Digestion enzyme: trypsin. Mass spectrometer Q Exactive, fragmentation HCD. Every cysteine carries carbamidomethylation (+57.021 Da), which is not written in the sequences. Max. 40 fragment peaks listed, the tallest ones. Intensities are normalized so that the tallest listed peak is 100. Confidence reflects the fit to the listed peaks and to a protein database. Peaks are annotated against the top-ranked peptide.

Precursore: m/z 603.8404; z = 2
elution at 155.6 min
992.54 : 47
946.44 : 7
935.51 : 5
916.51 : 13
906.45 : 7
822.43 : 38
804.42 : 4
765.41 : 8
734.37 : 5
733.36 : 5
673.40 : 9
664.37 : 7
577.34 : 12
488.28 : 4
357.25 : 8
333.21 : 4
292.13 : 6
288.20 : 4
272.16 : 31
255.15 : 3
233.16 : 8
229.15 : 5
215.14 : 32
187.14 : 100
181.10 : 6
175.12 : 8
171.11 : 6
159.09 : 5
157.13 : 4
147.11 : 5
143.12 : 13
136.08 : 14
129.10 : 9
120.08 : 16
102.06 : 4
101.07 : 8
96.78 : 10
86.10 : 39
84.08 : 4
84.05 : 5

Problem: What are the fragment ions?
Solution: 147.11 (y1 +K), 333.21 (y3 +SV), 577.34 (y5 +PF), 664.37 (y6 +S), 765.41 (y7 +T), 822.43 (y8 +G), 935.51 (y9 +L), 992.54 (y10 +G), 215.14 (b2 +TL), 272.16 (b3 +G), 129.10 (y1-H2O), 229.15 (y2-NH3), 804.42 (y8-H2O), 187.14 (a2), 143.12 (internal LG-CO), 171.11 (internal LG), 84.08 (Imm-K-NH3), 86.10 (Imm-L/I), 120.08 (Imm-F)

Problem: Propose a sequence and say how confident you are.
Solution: TLGLGTSPFSVK - 0.99